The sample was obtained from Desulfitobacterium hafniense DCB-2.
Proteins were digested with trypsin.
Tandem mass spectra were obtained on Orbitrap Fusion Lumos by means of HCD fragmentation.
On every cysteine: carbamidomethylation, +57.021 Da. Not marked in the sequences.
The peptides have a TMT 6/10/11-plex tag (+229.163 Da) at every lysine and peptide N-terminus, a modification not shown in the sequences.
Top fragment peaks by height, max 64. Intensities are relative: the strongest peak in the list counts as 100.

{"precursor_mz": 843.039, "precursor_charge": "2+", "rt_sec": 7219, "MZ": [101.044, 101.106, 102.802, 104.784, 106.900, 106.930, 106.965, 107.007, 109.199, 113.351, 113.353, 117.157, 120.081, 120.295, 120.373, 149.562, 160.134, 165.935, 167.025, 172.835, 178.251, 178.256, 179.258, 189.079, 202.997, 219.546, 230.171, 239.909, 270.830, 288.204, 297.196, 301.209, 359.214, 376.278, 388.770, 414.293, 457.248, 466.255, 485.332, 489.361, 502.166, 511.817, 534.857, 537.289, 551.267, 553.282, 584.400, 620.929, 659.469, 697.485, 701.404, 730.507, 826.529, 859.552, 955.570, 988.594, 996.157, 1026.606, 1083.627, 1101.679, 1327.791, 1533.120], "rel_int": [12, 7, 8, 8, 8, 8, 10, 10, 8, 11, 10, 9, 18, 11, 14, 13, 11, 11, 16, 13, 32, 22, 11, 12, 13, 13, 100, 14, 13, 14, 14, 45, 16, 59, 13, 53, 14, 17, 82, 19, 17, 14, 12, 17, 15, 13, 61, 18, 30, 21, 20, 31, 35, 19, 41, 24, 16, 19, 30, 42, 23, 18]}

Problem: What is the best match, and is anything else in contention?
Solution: ALAVLEQ[Deamidated]AGLIK
Assignment confidence: 99%

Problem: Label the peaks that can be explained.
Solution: 376.278 [y1], 489.361 [y2], 659.469 [y4], 730.507 [y5], 859.552 [y6], 988.594 [y7], 1101.679 [y8], 301.209 [b1], 414.293 [b2], 485.332 [b3], 584.400 [b4], 697.485 [b5], 826.529 [b6], 955.570 [b7], 1026.606 [b8], 1083.627 [b9], 230.171 [tag ion]